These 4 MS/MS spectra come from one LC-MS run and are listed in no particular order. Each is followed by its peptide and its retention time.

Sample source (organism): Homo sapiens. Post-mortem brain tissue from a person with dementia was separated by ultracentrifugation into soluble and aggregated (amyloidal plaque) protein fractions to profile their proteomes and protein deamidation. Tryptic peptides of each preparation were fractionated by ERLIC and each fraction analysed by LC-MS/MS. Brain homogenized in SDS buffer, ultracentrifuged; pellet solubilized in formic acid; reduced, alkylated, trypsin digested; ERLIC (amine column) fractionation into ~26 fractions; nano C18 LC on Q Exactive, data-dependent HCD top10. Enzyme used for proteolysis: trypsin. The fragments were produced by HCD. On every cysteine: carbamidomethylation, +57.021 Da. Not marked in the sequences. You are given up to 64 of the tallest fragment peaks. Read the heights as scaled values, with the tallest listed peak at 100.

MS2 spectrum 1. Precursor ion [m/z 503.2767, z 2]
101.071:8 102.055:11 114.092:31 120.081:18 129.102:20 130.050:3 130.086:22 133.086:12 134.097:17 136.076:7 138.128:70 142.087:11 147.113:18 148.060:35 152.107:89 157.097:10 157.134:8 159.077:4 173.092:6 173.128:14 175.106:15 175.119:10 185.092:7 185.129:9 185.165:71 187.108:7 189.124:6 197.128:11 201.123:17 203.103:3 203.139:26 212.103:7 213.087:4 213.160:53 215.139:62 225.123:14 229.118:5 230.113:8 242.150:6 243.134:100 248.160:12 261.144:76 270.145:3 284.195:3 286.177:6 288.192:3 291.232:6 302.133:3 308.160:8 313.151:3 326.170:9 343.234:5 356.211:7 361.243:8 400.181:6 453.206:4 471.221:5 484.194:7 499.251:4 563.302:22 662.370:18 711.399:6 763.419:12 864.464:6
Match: (+42.01)-VTTVSDLTK (confidence 99%)
Fragment matches: {"a1": 114.092, "y1-H2O": 129.102, "y1-NH3": 130.086, "b1": 142.087, "y1": 147.113, "a2": 215.139, "b2-H2O": 225.123, "b2": 243.134, "y2": 248.160, "internal VSD": 302.133, "b3-H2O": 326.170, "y3-H2O": 343.234, "y3": 361.243, "y5": 563.302, "y6": 662.370, "y7": 763.419, "y8": 864.464}
tR = 53.8 min

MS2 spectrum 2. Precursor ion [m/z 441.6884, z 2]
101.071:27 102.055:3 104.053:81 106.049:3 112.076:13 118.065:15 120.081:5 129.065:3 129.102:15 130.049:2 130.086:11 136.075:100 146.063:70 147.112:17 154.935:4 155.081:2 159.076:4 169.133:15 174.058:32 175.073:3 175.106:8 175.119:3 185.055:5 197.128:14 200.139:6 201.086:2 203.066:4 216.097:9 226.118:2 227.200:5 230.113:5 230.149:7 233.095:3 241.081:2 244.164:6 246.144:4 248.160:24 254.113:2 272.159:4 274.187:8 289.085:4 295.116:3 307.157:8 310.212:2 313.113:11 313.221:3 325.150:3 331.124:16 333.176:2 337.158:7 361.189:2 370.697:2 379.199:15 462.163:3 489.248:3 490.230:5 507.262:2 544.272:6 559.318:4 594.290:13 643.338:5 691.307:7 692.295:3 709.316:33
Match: (+42.01)-MDSQMTK (confidence 99%)
Fragment matches: {"immonium Q": 101.071, "immonium M": 104.053, "y1-H2O": 129.102, "y1-NH3": 130.086, "a1": 146.063, "y1": 147.112, "b1": 174.058, "internal DS-H2O": 185.055, "internal DS": 203.066, "internal SQ": 216.097, "y2-H2O": 230.149, "internal MT": 233.095, "y2": 248.160, "b2": 289.085, "internal DSQ-H2O": 313.113, "internal DSQ": 331.124, "y3-H2O": 361.189, "y3": 379.199, "internal DSQM": 462.163, "y4-H2O": 489.248, "y4-NH3": 490.230, "y4": 507.262, "y5": 594.290, "y6-H2O": 691.307, "y6-NH3": 692.295, "y6": 709.316}
tR = 48.4 min

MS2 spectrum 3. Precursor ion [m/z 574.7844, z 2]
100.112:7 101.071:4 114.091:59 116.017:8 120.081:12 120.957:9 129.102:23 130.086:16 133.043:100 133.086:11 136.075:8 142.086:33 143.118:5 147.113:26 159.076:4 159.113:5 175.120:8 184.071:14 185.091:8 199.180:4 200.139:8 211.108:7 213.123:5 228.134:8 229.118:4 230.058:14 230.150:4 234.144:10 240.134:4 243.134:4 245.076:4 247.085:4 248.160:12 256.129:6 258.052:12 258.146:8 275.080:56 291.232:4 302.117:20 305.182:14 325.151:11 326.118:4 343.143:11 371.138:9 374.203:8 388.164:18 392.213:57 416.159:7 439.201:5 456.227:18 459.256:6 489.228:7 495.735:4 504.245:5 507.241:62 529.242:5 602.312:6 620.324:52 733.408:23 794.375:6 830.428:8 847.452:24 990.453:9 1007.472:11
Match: (+42.01)-VCNLIDSGTK (confidence 99%)
Fragment matches: {"a1": 114.091, "y1-H2O": 129.102, "y1-NH3": 130.086, "immonium C(cam)": 133.043, "b1": 142.086, "y1": 147.113, "internal GT": 159.076, "internal NL-CO": 200.139, "internal NL": 228.134, "internal ID": 229.118, "y2-H2O": 230.150, "internal CN-CO": 247.085, "y2": 248.160, "internal CN": 275.080, "b2": 302.117, "y3": 305.182, "y4-H2O": 374.203, "a3": 388.164, "y4": 392.213, "b3": 416.159, "y5-H2O": 489.228, "y9-NH3^2": 495.735, "y9^2": 504.245, "y5": 507.241, "b4": 529.242, "y6-H2O": 602.312, "y6": 620.324, "y7": 733.408, "y8-NH3": 830.428, "y8": 847.452, "y9-NH3": 990.453, "y9": 1007.472}
tR = 55.1 min

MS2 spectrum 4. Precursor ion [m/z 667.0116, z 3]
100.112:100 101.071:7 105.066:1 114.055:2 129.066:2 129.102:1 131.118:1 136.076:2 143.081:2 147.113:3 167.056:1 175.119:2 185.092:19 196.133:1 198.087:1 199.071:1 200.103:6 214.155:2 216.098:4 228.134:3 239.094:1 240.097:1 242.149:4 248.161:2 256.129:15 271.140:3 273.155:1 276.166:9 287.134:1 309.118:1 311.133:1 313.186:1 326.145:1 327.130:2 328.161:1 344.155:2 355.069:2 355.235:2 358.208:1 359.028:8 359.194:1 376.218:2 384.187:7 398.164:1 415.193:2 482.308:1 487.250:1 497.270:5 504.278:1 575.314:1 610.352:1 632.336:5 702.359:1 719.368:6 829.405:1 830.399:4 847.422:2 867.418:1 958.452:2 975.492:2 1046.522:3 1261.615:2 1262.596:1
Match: (+42.01)-AAAQLLQSQAQQSGAQQTK (confidence 99%)
Fragment matches: {"immonium Q": 101.071, "b1": 114.055, "y1-H2O": 129.102, "y1": 147.113, "b2": 185.092, "internal SGA-H2O": 198.087, "internal SGA": 216.098, "a3": 228.134, "y2": 248.161, "b3": 256.129, "internal AAQ": 271.140, "internal SQA": 287.134, "internal AQL": 313.186, "internal QSQ-H2O": 326.145, "internal QAQ": 328.161, "internal QSQ": 344.155, "internal QLL": 355.235, "y3-H2O": 358.208, "y3-NH3": 359.194, "y3": 376.218, "b4": 384.187, "internal QSQA": 415.193, "y4-NH3": 487.250, "b5": 497.270, "y4": 504.278, "y5": 575.314, "b6": 610.352, "y6": 632.336, "y7": 719.368, "y8-NH3": 830.399, "y8": 847.422, "y9-NH3": 958.452, "y9": 975.492, "y10": 1046.522, "y12": 1261.615}
tR = 52.4 min